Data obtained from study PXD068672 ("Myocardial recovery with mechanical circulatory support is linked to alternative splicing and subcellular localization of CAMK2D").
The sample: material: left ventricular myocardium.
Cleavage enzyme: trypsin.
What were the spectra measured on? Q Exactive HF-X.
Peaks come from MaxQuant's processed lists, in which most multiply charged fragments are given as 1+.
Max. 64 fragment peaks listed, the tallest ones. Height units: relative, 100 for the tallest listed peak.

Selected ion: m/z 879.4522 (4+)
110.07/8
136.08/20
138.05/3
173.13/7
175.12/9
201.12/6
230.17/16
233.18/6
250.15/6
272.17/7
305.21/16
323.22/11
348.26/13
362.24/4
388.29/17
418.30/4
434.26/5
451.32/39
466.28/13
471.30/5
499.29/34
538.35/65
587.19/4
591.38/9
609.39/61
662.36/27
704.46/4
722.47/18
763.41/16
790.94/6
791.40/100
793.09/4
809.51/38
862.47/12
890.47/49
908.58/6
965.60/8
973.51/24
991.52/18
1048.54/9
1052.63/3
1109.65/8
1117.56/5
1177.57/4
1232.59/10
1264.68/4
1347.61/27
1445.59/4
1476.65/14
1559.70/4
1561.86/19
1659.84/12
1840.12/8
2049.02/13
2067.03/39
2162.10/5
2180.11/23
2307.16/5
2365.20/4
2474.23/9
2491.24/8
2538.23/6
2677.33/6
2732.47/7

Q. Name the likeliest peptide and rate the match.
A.
* (+304.21)-GHYEVTGS(+79.97)DDETGK(+304.21)LQGSGVSLASK(+304.21), 0.99

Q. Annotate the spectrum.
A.
110.07 immonium H
136.08 immonium Y
173.13 int(VT-CO)
201.12 int(VT)
250.15 b2²⁺
305.21 intact tag
362.24 b1
451.32 y1
471.30 a2
499.29 b2
538.35 y2
591.38 y3-H2O
609.39 y3
662.36 b3
704.46 y4-H2O
722.47 y4
763.41 a4
791.40 b4
809.51 y5
862.47 a5
890.47 b5
908.58 y6
965.60 y7
973.51 b6-H2O
991.52 b6
1048.54 b7
1052.63 y8
1109.65 y9
1117.56 b8-H3PO4
1232.59 b9-H3PO4
1347.61 b10-H3PO4
1445.59 b10
1476.65 b11-H3PO4
1840.12 y13
2067.03 b14-H3PO4
2180.11 b15-H3PO4
2365.20 b17-H3PO4

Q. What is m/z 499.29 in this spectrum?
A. The identity of the m/z 499.29 peak is b2: the first 2 residues (GH), charge 1+.

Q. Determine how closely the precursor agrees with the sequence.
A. The theoretical m/z is 879.4525, which gives an error of -0.4 ppm.